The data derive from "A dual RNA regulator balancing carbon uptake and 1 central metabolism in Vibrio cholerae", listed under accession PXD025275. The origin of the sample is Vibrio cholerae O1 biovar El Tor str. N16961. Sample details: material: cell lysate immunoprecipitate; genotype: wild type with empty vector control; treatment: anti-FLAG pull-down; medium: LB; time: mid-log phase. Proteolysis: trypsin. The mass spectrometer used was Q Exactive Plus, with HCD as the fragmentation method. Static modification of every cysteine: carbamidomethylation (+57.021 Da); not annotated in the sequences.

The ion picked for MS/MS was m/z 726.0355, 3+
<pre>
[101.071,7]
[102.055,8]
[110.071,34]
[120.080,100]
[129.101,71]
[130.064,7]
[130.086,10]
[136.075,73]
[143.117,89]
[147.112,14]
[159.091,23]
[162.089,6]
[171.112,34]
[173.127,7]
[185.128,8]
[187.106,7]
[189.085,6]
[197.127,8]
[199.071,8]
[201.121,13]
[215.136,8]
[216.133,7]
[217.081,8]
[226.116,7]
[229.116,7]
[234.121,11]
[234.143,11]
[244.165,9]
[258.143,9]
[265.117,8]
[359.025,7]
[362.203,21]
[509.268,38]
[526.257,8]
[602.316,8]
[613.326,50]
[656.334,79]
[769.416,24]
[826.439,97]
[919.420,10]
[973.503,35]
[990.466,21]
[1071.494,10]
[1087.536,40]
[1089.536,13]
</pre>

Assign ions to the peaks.
147.112 is y1 +K; 234.143 is y2 +S; 362.203 is y4 +GA; 509.268 is y5 +F; 656.334 is y6 +F; 769.416 is y7 +L; 826.439 is y8 +G; 973.503 is y9 +F; 171.112 is b2 +GL; 258.143 is b3 +S; 990.466 is b10; 1089.536 is b11 +V; 129.101 is y1-H2O; 130.086 is y1-NH3; 216.133 is y2-H2O; 143.117 is a2; 173.127 is internal LS-CO; 189.085 is internal SE-CO; 199.071 is internal SE-H2O; 201.121 is internal LS; 217.081 is internal SE; 102.055 is Imm-E; 120.080 is Imm-F

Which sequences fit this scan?
1) GLSETDKTTGVNFGLFFGASK | 99%